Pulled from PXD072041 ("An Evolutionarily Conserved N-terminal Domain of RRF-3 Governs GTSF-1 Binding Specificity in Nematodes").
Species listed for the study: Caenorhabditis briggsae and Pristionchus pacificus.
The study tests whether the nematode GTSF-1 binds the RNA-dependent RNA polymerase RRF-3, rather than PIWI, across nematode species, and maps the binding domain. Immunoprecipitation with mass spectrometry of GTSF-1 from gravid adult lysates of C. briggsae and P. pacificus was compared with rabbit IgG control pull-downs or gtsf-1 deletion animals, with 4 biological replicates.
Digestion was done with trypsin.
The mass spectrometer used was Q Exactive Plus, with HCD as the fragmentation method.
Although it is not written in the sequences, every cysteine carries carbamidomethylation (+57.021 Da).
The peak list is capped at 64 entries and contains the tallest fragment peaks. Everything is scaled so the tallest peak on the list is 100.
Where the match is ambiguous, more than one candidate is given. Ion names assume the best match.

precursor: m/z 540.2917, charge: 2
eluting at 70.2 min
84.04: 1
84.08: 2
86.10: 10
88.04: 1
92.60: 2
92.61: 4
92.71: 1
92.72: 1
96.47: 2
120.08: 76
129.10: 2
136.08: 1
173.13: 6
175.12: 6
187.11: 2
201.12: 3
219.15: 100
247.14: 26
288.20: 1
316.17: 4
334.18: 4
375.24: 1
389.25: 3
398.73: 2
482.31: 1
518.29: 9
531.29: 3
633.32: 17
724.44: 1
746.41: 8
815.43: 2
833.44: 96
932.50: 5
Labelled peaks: 175.12 = y1, 288.20 = y2, 389.25 = y3, 518.29 = y4, 633.32 = y5, 746.41 = y6, 833.44 = y7, 932.50 = y8, 247.14 = b2, 334.18 = b3, 815.43 = y7-H2O, 316.17 = b3-H2O, 219.15 = a2, 531.29 = precursor-H2O^2, 173.13 = internal SL-CO, 187.11 = internal VS, 201.12 = internal SL, 84.04 = imm(E-H2O), 86.10 = imm(L/I), 88.04 = imm(D), 120.08 = imm(F)
Possible peptides: {"FVSLDETIR": "99%"}
PTMs: none
Mass error: +2.8 ppm
Cleavages seen: 8 of 8
Protein: ATP synthase subunit beta (WBGene00272447, A0A454Y6G0)
Stretches of unproven order: none